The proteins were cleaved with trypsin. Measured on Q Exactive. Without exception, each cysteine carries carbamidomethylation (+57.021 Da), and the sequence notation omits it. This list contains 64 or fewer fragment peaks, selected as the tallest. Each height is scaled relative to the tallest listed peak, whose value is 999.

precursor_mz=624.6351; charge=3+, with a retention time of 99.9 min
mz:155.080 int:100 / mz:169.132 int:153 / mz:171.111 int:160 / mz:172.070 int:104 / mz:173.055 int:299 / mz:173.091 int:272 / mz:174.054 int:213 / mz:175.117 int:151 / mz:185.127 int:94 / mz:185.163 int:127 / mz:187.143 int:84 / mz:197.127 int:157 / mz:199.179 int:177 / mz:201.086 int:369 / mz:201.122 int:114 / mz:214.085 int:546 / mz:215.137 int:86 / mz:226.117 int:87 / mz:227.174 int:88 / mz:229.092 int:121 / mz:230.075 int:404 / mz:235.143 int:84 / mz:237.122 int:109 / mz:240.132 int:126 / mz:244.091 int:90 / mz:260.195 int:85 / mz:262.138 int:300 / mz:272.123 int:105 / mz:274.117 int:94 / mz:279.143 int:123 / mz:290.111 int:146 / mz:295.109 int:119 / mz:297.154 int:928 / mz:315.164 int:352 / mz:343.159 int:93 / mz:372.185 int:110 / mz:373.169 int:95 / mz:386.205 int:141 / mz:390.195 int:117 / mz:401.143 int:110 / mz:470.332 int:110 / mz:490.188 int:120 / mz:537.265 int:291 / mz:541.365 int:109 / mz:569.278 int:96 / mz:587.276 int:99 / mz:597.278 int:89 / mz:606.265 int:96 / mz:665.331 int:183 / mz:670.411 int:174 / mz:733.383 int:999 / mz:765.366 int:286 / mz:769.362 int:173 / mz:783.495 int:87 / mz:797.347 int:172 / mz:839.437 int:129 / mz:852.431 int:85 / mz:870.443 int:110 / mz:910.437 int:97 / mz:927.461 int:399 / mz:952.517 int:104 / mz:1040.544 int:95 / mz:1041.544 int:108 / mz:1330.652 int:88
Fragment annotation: 262.138: y2+, 390.195: y3+, 537.265: y4+, 733.383: y6+, 870.443: y7+, 927.461: y8+, 1040.544: y9+, 665.331: y11++, 765.366: y13++, 173.055: b2+, 230.075: b3+, 343.159: b4+, 372.185: y3-H2O+, 373.169: y3-NH3+, 852.431: y7-H2O+, 910.437: y8-NH3+, 315.164: a4+, 272.123: int. AEA, 490.188: int. AEAW(diox), 587.276: int. PVFQD, 1041.544: y9+ isotope
Suggested sequence: GDGIAEAW(diox)LGHPVFQDK, probability 0.85
PTMs: dioxidation on W8
Precursor error: -0.8 ppm
Share of listed intensity explained: 41%
Cleavages seen: 11 of 16
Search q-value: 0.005
Neutral mass: 1870.883 Da